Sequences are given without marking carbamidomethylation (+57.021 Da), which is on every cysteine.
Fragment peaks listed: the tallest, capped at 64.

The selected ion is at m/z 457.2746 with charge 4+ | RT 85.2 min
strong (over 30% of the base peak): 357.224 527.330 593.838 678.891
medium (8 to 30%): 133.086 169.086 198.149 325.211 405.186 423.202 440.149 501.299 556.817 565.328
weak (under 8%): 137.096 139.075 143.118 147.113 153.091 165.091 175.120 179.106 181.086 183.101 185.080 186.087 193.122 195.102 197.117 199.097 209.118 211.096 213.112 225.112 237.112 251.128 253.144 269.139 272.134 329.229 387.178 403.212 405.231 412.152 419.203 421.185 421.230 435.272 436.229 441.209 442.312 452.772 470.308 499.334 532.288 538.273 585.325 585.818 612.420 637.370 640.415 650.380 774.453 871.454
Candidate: RSILGLGQARPLEFLR (99%)
Calculated monoisotopic mass: 1825.0686 Da
Error: +0.4 ppm
Matched intensity: 60%
From protein: FLYWCH-type zinc finger-containing protein 1 (FLYWCH1, Q4VC44)
Protein positions: 260-275
Species: Homo sapiens
Fragment assignments: 593.838 -> y10(2+), 527.330 -> b5, 678.891 -> y12(2+), 357.224 -> b3, 501.299 -> y8(2+), 565.328 -> y9(2+), 556.817 -> y9-NH3(2+), 329.229 -> a3, 470.308 -> b4, 585.325 -> y10-NH3(2+), 175.120 -> y1, 612.420 -> a6, 774.453 -> y6, 650.380 -> y11(2+), 640.415 -> b6, 435.272 -> y3, 442.312 -> a4, 499.334 -> a5, 186.087 -> int. GQ, 452.772 -> prec-H2O(4+)

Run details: In terms of species, the sample is from Homo sapiens. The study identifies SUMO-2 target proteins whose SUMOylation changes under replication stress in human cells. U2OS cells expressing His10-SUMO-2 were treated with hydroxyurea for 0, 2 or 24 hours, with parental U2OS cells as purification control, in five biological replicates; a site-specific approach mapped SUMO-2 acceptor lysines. Sample details: strain: U2OS; treatment: hydroxyurea; time: 24 h; extract: His10-SUMO-2 conjugate purification (denaturing). Digestion was done with trypsin. The fragmentation method was HCD.